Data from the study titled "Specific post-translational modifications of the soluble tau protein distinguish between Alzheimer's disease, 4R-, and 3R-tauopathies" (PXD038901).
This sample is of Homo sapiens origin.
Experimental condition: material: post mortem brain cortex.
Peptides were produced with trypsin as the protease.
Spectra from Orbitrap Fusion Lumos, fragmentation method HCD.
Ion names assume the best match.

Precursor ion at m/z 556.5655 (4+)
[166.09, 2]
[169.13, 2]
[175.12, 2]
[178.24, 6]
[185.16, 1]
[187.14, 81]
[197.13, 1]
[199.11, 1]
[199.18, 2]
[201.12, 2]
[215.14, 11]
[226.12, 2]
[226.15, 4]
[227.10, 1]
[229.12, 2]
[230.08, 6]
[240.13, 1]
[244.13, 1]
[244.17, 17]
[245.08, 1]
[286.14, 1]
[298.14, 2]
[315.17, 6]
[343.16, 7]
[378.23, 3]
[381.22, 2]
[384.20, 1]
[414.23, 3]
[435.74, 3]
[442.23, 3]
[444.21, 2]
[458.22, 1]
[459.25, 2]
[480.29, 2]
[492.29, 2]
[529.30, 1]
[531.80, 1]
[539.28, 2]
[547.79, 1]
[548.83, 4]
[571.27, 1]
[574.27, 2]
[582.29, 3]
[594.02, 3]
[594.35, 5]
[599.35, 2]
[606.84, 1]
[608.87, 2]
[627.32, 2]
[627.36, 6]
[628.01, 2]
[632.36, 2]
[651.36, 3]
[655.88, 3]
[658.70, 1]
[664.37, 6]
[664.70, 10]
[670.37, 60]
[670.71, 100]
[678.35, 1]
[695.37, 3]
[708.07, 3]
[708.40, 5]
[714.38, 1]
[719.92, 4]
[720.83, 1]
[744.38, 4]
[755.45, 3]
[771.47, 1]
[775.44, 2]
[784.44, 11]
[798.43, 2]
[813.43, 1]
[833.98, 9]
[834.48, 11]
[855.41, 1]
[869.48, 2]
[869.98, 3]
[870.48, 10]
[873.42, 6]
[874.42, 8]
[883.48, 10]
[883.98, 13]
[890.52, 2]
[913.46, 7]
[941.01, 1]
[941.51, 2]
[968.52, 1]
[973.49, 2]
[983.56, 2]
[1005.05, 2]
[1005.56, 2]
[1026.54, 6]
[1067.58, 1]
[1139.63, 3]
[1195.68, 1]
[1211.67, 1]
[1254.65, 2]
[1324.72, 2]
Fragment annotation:
y2	244.17
y3	381.22
y4	480.29
y5	627.36
y6	755.45
y6^2	378.23
y7	870.48
y7^2	435.74
y8	983.56
y8^2	492.29
y9^2	548.83
y10	1211.67
y11^2	655.88
y12^2	719.92
y13^2	784.44
y14^2	833.98
y15^2	890.52
y15^3	594.02
y16^3	632.36
y17^3	651.36
y18^2	1005.05
y18^3	670.37
y19^3	708.07
b2	215.14
b5	444.21
y2-H2O	226.15
y13-H2O^2	775.44
b2-H2O	197.13
b6-H2O	539.28
a2	187.14
int DL-CO	201.12
int DL	229.12
int GGD	230.08
int DK	244.13
int GDL	286.14
int IGGD	343.16
int FVH	384.20
y15^3 iso1	594.35
y18^3 iso1	670.71
y19^3 iso1	708.40
y14^2 iso1	834.48
y18^2 iso1	1005.56
Peptide: TIGGDLVEKVDLIDKFVHPK (0.99)
Mods: none; Calculated mass: 2222.2311 Da; Mass error: +0.8 ppm; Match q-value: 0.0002; Source protein: Phenylalanine--tRNA ligase, mitochondrial (FARS2, O95363); Position in protein: 387-406; Precursor neutral mass: 2222.233 Da; Residues the ladder does not order: P19-K20